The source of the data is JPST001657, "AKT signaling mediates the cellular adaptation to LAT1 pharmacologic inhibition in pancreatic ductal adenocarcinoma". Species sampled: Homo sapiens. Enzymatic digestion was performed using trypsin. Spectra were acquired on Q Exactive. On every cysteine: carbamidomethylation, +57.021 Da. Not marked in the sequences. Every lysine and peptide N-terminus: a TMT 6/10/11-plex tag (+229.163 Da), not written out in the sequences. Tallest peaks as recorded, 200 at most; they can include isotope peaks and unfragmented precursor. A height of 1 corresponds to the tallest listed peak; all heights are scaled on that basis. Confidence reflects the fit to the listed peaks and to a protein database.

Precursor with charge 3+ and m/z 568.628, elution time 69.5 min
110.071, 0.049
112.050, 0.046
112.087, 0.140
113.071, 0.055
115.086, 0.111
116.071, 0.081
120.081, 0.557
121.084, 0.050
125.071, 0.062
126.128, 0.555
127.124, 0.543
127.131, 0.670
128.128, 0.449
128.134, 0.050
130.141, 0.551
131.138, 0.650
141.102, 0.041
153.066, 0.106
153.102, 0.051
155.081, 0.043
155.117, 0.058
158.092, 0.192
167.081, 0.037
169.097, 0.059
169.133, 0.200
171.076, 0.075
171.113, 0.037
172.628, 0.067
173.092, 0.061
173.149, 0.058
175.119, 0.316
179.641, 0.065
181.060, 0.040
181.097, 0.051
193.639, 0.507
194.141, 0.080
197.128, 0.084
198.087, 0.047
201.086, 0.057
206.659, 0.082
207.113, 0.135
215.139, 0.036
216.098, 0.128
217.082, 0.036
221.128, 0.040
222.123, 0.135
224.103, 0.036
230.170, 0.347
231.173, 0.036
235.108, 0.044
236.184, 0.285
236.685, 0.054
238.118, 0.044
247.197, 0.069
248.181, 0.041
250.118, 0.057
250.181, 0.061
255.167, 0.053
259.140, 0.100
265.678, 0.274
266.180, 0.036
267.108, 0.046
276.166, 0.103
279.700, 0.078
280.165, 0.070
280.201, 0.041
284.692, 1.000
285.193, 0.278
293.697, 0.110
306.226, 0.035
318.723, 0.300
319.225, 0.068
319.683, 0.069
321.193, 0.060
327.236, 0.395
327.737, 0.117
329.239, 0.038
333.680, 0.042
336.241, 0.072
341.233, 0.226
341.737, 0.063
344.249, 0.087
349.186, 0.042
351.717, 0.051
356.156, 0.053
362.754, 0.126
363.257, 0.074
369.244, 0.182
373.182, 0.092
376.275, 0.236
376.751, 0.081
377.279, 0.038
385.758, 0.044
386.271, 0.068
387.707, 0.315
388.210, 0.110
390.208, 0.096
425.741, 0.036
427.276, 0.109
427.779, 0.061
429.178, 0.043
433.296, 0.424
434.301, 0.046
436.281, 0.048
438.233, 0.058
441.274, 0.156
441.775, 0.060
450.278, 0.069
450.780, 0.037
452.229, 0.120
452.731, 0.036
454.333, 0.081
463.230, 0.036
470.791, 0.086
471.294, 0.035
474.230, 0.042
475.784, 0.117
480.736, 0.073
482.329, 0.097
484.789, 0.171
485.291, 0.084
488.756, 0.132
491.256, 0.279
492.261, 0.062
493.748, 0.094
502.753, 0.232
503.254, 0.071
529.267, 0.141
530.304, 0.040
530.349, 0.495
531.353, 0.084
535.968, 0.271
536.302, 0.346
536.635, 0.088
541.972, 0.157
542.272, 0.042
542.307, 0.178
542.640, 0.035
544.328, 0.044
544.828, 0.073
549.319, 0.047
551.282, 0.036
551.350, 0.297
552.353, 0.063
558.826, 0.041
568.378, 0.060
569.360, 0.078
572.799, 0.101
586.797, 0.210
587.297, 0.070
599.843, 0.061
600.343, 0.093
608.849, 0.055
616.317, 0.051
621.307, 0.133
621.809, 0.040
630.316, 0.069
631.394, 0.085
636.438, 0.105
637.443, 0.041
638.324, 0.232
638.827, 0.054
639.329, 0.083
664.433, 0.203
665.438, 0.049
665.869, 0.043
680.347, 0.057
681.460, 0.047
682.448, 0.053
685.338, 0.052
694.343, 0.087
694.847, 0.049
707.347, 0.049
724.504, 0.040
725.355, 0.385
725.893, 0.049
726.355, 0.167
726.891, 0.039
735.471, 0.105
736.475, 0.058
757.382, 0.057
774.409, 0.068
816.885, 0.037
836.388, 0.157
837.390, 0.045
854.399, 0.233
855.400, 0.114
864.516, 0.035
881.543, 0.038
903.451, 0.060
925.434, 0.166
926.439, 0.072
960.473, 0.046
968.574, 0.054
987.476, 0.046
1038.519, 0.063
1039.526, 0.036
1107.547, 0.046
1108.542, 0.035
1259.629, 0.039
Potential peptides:
* RLS(ph)LAESFTNTR | very high, 99%
Modified residues: phosphorylation on S3; Molecular formula: C67[13C]4H120N20[15N]O25P; Explained intensity: 49%; Bonds covered: 11 of 11; From protein: Trafficking kinesin-binding protein 1 (TRAK1, Q9UPV9); Position in protein: 717-728; Observed mass: 1702.862 Da; Order not fixed by the main ion series: none
What each peak is: y1 +R = 175.119 | y2 +T = 276.166 | y3 +N = 390.208 | y4 +T = 491.256 | y5 +F = 638.324 | y6 +S = 725.355 | y7 +E = 854.399 | y8 +A = 925.434 | y9 +L = 1038.519 | b1 +R = 386.271 | b1++ = 193.639 | b2++ +L = 250.181 | b3++ +S(ph) = 333.680 | b5++ +LA = 425.741 | y1-NH3 = 158.092 | y2-NH3 = 259.140 | y3-NH3 = 373.182 | y4-NH3 = 474.230 | y6-H2O = 707.347 | y7-H2O = 836.388 | y10-H3PO4 = 1107.547 | b2-NH3 = 482.329 | b3-H3PO4++ = 284.692 | b4-H3PO4 = 681.460 | b4-H3PO4++ = 341.233 | b5-H3PO4++ = 376.751 | b6-H3PO4 = 881.543 | b6-H3PO4++ = 441.274 | b7-H3PO4 = 968.574 | b7-H3PO4++ = 484.789 | b9-H3PO4++ = 608.849 | b10-H3PO4++ = 665.869 | precursor-H3PO4+++ = 535.968 | imm(R-NH3) = 112.087 | imm(F) = 120.081 | cleaved tag = 230.170 | reporter = 126.128 | reporter = 127.124 | reporter = 127.131 | reporter = 128.128 | reporter = 128.134 | reporter = 130.141 | reporter = 131.138 | imm(F) isotope = 121.084 | b1++ isotope = 194.141 | cleaved tag isotope = 231.173 | b3-H3PO4++ isotope = 285.193 | b4-H3PO4++ isotope = 341.737 | b6-H3PO4++ isotope = 441.775 | b7-H3PO4++ isotope = 485.291 | y4 isotope = 492.261 | precursor-H3PO4+++ isotope = 536.302 | precursor-H3PO4+++ 2nd isotope = 536.635 | y5 isotope = 639.329 | y6 isotope = 726.355 | y7-H2O isotope = 837.390 | y7 isotope = 855.400 | y8 isotope = 926.439 | y9 isotope = 1039.526 | y10-H3PO4 isotope = 1108.542